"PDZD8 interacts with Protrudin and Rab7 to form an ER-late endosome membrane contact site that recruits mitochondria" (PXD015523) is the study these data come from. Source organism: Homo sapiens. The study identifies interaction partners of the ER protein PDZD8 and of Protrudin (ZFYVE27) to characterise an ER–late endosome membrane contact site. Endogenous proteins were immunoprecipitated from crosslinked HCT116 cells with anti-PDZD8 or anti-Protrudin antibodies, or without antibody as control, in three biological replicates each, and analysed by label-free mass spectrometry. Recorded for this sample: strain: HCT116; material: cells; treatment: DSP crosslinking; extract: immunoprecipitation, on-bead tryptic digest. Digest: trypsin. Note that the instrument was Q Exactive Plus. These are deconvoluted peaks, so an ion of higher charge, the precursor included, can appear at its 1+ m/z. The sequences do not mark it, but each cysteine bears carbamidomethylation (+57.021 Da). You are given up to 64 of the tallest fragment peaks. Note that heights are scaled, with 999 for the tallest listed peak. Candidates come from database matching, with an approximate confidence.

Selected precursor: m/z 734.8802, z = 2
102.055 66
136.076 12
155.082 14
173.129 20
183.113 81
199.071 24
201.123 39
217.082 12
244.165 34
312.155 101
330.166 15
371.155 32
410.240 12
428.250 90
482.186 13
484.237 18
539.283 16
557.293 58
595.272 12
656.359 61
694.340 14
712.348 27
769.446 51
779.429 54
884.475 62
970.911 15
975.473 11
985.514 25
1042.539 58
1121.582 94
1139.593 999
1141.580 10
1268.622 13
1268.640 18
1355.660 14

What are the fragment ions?
244.17: y2
428.25: y4
557.29: y5
656.36: y6
769.45: y7
884.48: y8
985.51: y9
1042.54: y10
1139.59: y11
1268.64: y12
1355.66: y13
201.12: b2
330.17: b3
484.24: b5
410.24: y4-H2O
539.28: y5-H2O
1121.58: y11-H2O
183.11: b2-H2O
312.16: b3-H2O
173.13: a2
155.08: internal-PG
199.07: internal-SE-H2O
217.08: internal-SE
371.16: internal-SEPG
102.06: Imm-E

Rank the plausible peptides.
LSEPGTDLVEPSPK (prob. 99%)

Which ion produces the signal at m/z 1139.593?
The ion y11 accounts for m/z 1139.593: the last 11 residues (PGTDLVEPSPK), charge 1+.

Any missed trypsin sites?
The peptide contains none.

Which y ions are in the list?
y2, y4, y5, y6, y7, y8, y9, y10, y11, y12 and y13.